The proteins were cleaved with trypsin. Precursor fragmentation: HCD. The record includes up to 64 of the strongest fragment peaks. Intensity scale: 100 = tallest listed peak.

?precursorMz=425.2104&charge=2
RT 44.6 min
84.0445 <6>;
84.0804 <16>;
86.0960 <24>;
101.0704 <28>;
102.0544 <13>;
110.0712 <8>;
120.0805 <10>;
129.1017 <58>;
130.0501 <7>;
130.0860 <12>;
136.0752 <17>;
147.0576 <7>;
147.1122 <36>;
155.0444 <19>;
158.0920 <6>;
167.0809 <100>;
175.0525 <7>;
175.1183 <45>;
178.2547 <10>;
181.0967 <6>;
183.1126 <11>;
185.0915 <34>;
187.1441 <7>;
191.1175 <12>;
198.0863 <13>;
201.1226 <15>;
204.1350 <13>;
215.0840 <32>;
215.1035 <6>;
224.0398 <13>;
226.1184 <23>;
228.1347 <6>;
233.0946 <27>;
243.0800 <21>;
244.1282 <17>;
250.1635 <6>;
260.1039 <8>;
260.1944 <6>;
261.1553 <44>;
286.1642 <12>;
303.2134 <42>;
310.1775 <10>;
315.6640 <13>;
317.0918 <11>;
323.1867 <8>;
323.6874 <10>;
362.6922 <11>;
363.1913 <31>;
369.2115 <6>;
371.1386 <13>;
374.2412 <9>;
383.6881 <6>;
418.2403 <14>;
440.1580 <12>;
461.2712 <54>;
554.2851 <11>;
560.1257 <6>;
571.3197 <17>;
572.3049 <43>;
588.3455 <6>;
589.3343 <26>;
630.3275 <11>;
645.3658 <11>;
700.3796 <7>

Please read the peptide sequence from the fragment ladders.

Precursor m/z 425.2104 at 2+ works out to 848.406 Da neutral mass.

y-ion ladder, read starting at the C-terminus, from H2O plus a proton (19.018):
y1 147.1122: +128.0944 = K
y2 261.1553: +114.0431 = N
y3 374.2412: +113.0859 = L/I
y4 461.2712: +87.0300 = S
y5 589.3343: +128.0631 = Q
Intact peptide (MH+) less the final y ion: 260.08 = a gap that could be E + M

So far the sequence reads [gap 260.08]QSLNK, with masses in place of the unread parts. Read L as L or I.

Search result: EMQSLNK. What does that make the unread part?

260.08 = EM (calculated 260.083)
Total: 848.406 Da calculated, 848.406 Da from the precursor.

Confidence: 99%
Fragment ions:
y1: 147.1122
y2: 261.1553
y3: 374.2412
y4: 461.2712
y5: 589.3343
y1-H2O: 129.1017
y1-NH3: 130.0860
y2-NH3: 244.1282
y5-H2O: 571.3197
y5-NH3: 572.3049
y5-H2O^2+: 286.1642
b2-H2O: 243.0800
b3-H2O: 371.1386
a1: 102.0544
a2: 233.0946
immonium E-H2O: 84.0445
immonium K-NH3: 84.0804
immonium L/I: 86.0960
immonium Q: 101.0704